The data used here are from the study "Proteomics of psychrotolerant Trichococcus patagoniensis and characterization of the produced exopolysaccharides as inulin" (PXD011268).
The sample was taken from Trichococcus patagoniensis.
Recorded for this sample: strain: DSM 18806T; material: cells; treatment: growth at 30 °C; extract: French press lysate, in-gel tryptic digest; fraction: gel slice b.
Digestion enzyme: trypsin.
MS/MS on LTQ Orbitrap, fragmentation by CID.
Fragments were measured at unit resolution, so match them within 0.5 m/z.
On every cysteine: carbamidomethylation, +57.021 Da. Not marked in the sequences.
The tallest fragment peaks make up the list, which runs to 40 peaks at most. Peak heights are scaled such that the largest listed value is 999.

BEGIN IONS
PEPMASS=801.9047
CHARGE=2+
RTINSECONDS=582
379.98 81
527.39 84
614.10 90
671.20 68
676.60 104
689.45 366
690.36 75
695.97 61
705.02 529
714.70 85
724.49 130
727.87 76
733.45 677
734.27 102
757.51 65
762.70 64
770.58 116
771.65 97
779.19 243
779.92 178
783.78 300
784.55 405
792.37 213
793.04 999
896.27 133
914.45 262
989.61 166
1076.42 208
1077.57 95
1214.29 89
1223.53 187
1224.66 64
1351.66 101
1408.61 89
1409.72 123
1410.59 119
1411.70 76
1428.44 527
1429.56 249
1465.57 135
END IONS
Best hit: HGGGAFSGKDATKVDR
Confidence in the match: confident, 99%
Close rivals: none
Modified residues: none
Chemical formula: C67H107N23O23
Error: +2.4 ppm
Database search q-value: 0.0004
Source protein: S-adenosylmethionine synthase (metK, A0A2T5IKM0)
Position in protein: 269-284
Species: Trichococcus patagoniensis
Observed mass: 1601.795 Da
Residues the ladder does not order: G4-A5, K9-D10, A11-K13, V14-D15
Marked peaks: parent-18^2+ (793.04); y15^2+ (733.45); y14^2+ (705.02); b15 (1428.44); y6 (689.45); b10 (914.45); b15 isotope (1429.56); y10 (1076.42); y11 (1223.53); y9 (989.61); y15 (1465.57); b10-18 (896.27); y15-18^2+ (724.49); y13^2+ (676.60); y13 (1351.66); y10 isotope (1077.57); b7 (614.10); b13 (1214.29); y14 (1408.61); b15^2+ (714.70); b6 (527.39); b5 (379.98); y6 isotope (690.36); b8 (671.20); y11 isotope (1224.66); y14-18^2+ (695.97)